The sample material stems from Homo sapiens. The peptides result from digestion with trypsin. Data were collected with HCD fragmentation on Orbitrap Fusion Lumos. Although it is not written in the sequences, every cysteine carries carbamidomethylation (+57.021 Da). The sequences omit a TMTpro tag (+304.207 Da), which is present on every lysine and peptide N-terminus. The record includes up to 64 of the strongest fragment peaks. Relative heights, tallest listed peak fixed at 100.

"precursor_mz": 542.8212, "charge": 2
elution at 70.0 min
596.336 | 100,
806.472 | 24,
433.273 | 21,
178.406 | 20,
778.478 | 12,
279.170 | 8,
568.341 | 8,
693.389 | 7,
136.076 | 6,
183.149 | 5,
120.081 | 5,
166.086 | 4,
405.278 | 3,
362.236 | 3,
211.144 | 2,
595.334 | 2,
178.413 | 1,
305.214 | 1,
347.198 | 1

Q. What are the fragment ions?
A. y1 +F = 166.086 | y2 +I = 279.170 | b1 +G = 362.236 | b2 +A = 433.273 | b3 +Y = 596.336 | b4 +P = 693.389 | b5 +I = 806.472 | a2 = 405.278 | a3 = 568.341 | a5 = 778.478 | int(PI-CO) = 183.149 | int(PI) = 211.144 | F immonium = 120.081 | Y immonium = 136.076 | cleaved tag = 305.214

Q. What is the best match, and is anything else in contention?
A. GAYPIIF
Confidence: confident, 99%

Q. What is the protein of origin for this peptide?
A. Armadillo repeat-containing protein 6 (ARMC6, Q6NXE6), residues 135 to 141.

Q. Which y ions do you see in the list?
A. y1 and y2.

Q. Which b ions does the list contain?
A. b1, b2, b3, b4 and b5.

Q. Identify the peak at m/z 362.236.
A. The ion observed at m/z 362.236 is b1. It represents the first residue (G), charge 1+.